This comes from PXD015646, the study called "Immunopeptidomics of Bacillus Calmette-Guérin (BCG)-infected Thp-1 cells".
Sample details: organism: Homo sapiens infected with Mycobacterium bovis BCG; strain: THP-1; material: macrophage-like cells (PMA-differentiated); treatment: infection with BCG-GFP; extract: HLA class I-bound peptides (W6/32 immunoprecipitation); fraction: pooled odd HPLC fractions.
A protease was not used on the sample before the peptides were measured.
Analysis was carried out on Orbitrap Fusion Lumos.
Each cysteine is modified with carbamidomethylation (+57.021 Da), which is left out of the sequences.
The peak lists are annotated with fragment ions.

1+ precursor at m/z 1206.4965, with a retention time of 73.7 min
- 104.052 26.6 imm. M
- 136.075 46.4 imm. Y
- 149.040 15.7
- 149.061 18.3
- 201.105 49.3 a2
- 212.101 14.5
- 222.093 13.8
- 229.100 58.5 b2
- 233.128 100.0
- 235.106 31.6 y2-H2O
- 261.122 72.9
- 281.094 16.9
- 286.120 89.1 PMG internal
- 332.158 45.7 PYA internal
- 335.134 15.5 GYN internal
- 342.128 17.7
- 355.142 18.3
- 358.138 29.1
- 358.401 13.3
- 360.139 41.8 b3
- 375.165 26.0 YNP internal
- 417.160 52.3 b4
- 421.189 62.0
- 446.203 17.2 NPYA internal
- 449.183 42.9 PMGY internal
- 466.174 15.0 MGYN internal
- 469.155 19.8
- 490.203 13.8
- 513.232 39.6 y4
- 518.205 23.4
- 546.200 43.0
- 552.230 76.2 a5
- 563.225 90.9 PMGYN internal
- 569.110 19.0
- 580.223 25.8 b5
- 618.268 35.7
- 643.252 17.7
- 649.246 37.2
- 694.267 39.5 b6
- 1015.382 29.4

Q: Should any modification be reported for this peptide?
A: No reportable modification.

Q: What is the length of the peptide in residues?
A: Residue count: 10.

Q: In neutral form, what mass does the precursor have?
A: Applying (m/z − 1.00728) × 1 yields 1205.489 Da.

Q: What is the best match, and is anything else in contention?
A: MPMGYNPYAY (confidence 0.99)

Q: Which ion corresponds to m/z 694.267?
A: m/z 694.267 corresponds to b6, i.e. the first 6 residues (MPMGYN), charge 1+.

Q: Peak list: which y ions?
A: y4.

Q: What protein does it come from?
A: Programmed cell death 6-interacting protein (PDCD6IP, Q8WUM4, Homo sapiens), residues 817 to 826.